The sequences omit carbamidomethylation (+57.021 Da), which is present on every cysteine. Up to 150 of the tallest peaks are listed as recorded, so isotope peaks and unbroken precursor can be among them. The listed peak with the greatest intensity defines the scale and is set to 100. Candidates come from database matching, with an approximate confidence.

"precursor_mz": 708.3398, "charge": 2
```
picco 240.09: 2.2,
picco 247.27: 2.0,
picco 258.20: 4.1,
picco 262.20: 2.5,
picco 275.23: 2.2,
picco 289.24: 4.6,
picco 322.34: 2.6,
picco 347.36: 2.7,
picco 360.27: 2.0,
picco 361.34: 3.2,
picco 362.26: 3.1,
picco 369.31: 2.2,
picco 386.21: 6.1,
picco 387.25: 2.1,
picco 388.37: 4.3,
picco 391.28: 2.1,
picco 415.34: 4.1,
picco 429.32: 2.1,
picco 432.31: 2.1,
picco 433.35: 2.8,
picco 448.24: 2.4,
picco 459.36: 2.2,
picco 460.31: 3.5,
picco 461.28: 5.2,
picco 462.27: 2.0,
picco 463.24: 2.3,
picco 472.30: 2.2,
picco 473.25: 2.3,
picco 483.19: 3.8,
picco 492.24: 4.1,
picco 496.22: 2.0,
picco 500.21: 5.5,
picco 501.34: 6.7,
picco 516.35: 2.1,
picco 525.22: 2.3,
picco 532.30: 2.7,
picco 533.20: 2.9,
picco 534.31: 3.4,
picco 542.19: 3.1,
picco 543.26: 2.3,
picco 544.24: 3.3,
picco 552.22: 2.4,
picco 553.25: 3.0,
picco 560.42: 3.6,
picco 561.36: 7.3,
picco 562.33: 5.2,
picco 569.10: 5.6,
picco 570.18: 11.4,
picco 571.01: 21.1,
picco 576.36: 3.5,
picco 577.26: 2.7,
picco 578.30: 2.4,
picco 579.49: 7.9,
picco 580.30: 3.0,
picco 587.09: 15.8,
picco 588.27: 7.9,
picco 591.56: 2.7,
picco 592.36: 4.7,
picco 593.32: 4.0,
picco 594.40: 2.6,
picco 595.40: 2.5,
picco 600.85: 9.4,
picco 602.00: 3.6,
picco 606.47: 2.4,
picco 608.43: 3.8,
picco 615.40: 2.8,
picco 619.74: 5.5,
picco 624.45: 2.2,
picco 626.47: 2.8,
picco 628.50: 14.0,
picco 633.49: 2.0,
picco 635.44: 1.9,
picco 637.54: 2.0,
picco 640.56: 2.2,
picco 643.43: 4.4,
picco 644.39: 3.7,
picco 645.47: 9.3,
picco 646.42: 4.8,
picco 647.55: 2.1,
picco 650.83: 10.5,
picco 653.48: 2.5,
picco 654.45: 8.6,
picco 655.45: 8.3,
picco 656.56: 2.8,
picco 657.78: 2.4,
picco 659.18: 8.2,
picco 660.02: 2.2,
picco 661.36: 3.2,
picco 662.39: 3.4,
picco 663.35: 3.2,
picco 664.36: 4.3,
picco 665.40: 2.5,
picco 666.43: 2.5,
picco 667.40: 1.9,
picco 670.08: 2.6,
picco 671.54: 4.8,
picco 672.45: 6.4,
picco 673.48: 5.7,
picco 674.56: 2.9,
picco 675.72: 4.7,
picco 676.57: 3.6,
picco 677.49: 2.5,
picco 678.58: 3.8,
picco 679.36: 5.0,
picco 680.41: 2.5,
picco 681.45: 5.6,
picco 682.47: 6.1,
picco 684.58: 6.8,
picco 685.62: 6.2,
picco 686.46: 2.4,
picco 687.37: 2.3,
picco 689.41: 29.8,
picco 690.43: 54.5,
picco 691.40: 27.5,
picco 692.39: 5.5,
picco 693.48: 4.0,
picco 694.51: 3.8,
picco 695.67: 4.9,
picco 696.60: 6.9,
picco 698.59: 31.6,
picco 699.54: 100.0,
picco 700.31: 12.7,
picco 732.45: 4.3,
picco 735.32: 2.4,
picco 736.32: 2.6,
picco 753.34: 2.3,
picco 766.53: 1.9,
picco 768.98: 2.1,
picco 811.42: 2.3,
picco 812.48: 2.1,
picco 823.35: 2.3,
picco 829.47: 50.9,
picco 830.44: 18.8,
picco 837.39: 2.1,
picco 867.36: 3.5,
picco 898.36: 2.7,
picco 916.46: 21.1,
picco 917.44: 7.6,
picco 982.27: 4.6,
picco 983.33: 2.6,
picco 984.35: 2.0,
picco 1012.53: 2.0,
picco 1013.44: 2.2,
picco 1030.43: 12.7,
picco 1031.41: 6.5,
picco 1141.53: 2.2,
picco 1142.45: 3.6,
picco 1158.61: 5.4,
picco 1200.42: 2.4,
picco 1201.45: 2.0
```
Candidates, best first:
  CPQNSPSGSLVNR	99%
Formula: C56H94N20O21S; Calculated monoisotopic mass: 1414.6623 Da; Precursor mass error: +1.9 ppm; Backbone bonds with an ion: 9 of 12; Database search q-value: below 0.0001; Residues whose order the peaks leave open: G8-S9, L10-V11, N12-R13
What each peak is: 289.24 (y2); 501.34 (y4); 645.47 (y6); 732.45 (y7); 829.47 (y8); 916.46 (y9); 1030.43 (y10); 1158.61 (y11); 628.50 (y12(2+)); 500.21 (b4); 587.09 (b5); 1012.53 (y10-H2O); 240.09 (b2-H2O); 570.18 (b5-NH3); 699.54 (precursor-H2O(2+)); 646.42 (y6 13C); 830.44 (y8 13C); 917.44 (y9 13C); 1031.41 (y10 13C)

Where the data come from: This one is from Magallana gigas. Conditions of this sample: material: gill mitochondria; extract: phosphoprotein-enriched mitochondrial proteins. Proteins were proteolysed with trypsin. Expect fragment mass errors of up to 0.5 m/z.